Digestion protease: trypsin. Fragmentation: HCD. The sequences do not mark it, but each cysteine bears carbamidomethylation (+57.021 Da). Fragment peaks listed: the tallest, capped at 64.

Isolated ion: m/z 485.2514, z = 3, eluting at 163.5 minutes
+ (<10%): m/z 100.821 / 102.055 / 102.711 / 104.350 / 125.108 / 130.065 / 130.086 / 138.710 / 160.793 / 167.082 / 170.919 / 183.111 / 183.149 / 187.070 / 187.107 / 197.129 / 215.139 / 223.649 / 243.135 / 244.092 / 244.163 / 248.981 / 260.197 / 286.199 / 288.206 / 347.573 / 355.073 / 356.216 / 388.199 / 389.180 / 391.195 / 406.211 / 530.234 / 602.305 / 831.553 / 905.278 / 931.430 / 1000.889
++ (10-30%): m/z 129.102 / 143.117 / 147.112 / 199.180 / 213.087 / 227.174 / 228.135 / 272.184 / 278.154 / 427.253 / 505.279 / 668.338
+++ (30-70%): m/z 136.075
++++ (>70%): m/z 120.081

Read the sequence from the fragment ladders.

Precursor m/z 485.2514 at 3+ works out to 1452.732 Da neutral mass.

Starting from water plus a proton (19.018), the y series reads from the C-terminus:
y1 147.112: +128.094 = K
y2 278.154: +131.042 = M
y3 406.211: +128.057 = Q
y4 505.279: +99.068 = V
y5 668.338: +163.059 = Y
Whole peptide (MH+) minus the last y ion: 785.40 = a stretch that the mass alone does not identify

b-ion series, N-terminus onward, starting at 1.007 (a proton):
b2 227.174: +226.167 = perhaps L/I + L/I
b3 356.216: +129.042 = E
b4 427.253: +71.037 = A

From b 427.253, y 668.338 and the neutral mass: 359.16 = a stretch that the mass alone does not identify

Together the steps give (226.167 Da)EA(359.16 Da)YVQMK, with each open stretch written as its mass.

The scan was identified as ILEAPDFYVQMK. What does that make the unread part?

226.167 Da is IL, whose residues add up to 226.168.
359.16 Da is PDF, whose residues add up to 359.148.
Total: 1452.732 Da calculated, 1452.732 Da from the precursor.

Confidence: secure
Peaks accounted for:
imm(F)	120.081
imm(Y)	136.075
y4	505.279
y5	668.338
y1	147.112
y1-H2O	129.102
a2	199.180
b4	427.253
PD internal	213.087
b2	227.174
y2	278.154
VQ internal	228.135
y3-H2O	388.199
imm(E)	102.055
y3-NH3	389.180
YVQ internal	391.195
b3	356.216
y1-NH3	130.086
y3	406.211
LE-CO internal	215.139
LE internal	243.135